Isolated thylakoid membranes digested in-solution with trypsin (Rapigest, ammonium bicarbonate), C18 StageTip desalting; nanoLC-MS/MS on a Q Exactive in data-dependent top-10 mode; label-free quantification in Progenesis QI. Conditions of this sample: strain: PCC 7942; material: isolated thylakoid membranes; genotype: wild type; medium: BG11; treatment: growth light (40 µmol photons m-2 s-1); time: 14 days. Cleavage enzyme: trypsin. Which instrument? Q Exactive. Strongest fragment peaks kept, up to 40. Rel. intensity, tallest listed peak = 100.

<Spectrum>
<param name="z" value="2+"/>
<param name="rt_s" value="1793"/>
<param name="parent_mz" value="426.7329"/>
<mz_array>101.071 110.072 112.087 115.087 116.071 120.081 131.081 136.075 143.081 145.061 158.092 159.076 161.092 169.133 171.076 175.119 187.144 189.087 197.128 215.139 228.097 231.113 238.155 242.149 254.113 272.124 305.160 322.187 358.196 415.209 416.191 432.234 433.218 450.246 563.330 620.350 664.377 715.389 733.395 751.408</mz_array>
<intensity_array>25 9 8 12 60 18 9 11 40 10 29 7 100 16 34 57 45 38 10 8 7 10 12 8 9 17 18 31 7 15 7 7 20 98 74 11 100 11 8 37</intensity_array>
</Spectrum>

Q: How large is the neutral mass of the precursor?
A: M = (m/z − 1.00728) × 2 = 851.451 Da.

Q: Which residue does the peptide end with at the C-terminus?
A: R, that is, arginine.

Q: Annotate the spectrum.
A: 101.07 immonium Q, 112.09 immonium R-NH3, 120.08 immonium F, 158.09 y1-NH3, 161.09 a2, 171.08 b2-H2O, 175.12 y1, 187.14 internal-TI-CO, 189.09 b2, 197.13 internal-TI-H2O, 215.14 internal-TI, 242.15 internal-IQ, 272.12 b3-H2O, 305.16 y2-NH3, 322.19 y2, 432.23 y3-H2O, 433.22 y3-NH3, 450.25 y3, 563.33 y4, 664.38 y5, 733.40 y6-H2O, 751.41 y6

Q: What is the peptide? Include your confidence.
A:
1. TSTIQFR (99%)